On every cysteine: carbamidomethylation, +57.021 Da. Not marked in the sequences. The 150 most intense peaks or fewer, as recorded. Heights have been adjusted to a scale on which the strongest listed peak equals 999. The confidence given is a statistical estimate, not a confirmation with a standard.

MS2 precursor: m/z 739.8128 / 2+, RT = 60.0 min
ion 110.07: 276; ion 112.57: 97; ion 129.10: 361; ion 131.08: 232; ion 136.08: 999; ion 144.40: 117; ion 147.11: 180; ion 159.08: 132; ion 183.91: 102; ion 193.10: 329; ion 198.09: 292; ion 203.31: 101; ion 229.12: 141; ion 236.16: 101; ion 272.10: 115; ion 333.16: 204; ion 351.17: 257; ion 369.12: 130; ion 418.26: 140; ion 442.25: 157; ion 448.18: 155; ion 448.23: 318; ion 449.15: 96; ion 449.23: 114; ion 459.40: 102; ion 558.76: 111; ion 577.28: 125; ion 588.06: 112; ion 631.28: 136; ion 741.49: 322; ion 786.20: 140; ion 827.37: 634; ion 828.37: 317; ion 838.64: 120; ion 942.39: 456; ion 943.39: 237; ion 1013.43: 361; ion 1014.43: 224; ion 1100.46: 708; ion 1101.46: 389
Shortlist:
  GTGYSADSYEWSR | 99%
Modified residues: none | Molecular formula: C64H87N17O24 | Explained intensity: 59% | Bond coverage: 7 of 12 | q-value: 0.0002 | From protein: Agmatinase (putative) (AGMAT, A0A671TGI2) | Residues: 232-244 | Order not fixed by the main ion series: G1-T2, G3-Y4, S8-Y9, W11-R13
Explained peaks: 448.23 y3; 577.28 y4; 827.37 y6; 942.39 y7; 1013.43 y8; 1100.46 y9; 159.08 b2; 198.09 b3-H2O; 448.18 b5-H2O; 131.08 a2; 136.08 Y immonium; 449.23 y3 M+1; 828.37 y6 M+1; 943.39 y7 M+1; 1014.43 y8 M+1; 1101.46 y9 M+1

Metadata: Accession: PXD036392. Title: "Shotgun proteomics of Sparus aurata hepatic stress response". In terms of species, the sample is from Sparus aurata. Proteins were proteolysed with trypsin. The data come from Q Exactive.